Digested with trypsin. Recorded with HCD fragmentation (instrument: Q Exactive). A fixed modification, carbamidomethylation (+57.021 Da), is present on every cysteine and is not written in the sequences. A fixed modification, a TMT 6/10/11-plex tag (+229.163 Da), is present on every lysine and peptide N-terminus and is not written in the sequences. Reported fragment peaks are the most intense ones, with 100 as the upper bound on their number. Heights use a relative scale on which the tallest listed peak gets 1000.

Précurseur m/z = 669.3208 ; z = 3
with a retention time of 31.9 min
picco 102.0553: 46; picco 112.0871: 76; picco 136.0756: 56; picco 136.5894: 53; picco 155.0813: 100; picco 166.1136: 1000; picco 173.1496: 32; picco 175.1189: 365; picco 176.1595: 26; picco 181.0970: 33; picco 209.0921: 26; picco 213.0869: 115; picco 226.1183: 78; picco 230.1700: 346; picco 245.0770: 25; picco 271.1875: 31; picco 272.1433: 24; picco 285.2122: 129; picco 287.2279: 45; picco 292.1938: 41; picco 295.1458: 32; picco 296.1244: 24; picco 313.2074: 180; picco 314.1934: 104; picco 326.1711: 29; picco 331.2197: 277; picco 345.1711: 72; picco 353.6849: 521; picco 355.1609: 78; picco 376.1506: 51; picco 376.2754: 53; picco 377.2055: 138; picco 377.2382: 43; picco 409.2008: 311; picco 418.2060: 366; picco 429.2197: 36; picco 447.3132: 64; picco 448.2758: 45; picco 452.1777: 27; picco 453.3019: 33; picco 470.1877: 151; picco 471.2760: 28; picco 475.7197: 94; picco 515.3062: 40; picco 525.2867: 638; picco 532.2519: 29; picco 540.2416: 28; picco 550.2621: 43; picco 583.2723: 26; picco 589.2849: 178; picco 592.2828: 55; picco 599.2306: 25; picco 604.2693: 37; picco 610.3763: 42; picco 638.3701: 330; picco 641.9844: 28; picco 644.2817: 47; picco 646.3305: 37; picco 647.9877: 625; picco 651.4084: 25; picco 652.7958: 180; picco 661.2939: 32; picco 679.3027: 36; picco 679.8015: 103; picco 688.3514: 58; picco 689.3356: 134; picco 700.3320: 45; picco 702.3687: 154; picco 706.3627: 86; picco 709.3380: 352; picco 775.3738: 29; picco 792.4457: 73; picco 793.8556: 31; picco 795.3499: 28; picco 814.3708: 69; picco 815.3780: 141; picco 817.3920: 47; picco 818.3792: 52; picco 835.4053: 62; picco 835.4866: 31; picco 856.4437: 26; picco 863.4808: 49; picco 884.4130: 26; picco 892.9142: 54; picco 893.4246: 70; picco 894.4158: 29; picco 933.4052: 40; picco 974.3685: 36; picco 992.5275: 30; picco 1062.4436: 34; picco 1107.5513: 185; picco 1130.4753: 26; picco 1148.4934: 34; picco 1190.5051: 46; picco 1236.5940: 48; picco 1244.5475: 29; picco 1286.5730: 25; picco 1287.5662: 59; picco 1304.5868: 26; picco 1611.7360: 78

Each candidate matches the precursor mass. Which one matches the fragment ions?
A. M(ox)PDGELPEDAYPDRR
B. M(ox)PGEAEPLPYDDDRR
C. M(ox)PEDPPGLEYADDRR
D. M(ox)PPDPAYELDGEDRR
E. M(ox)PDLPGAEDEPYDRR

Best fit: E
Count of matched b and y ions: 9 for A, 5 for B, 5 for C, 5 for D and 18 for E.

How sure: 99%
Fragment ions:
175.1189: y1
331.2197: y2
166.1136: y2(2+)
706.3627: y5
353.6849: y5(2+)
835.4053: y6
418.2060: y6(2+)
475.7197: y7(2+)
540.2416: y8(2+)
604.2693: y10(2+)
1304.5868: y11
652.7958: y11(2+)
709.3380: y12(2+)
815.3780: y14(2+)
377.2055: b1
589.2849: b3
702.3687: b4
856.4437: b6
313.2074: y2-H2O
314.1934: y2-NH3
429.2197: y3-NH3
592.2828: y4-NH3
688.3514: y5-H2O
689.3356: y5-NH3
345.1711: y5-NH3(2+)
817.3920: y6-H2O
818.3792: y6-NH3
409.2008: y6-H2O(2+)
933.4052: y7-NH3
1062.4436: y8-NH3
1190.5051: y10-NH3
1286.5730: y11-H2O
1287.5662: y11-NH3
644.2817: y11-NH3(2+)
700.3320: y12-H2O(2+)
1611.7360: y14-H2O
525.2867: b3-CH4SO
638.3701: b4-CH4SO
792.4457: b6-CH4SO
863.4808: b7-CH4SO
992.5275: b8-CH4SO
1107.5513: b9-CH4SO
1236.5940: b10-CH4SO
647.9877: prec-CH4SO(3+)
155.0813: int(PG)
213.0869: int(PD)
226.1183: int(PGA)
245.0770: int(ED)
326.1711: int(PDL)
355.1609: int(PGAE)
376.1506: int(PYD)
470.1877: int(PGAED)
532.2519: int(PYDR)
599.2306: int(PGAEDE)
102.0553: immonium E
112.0871: immonium R-NH3
136.0756: immonium Y
230.1700: tag ion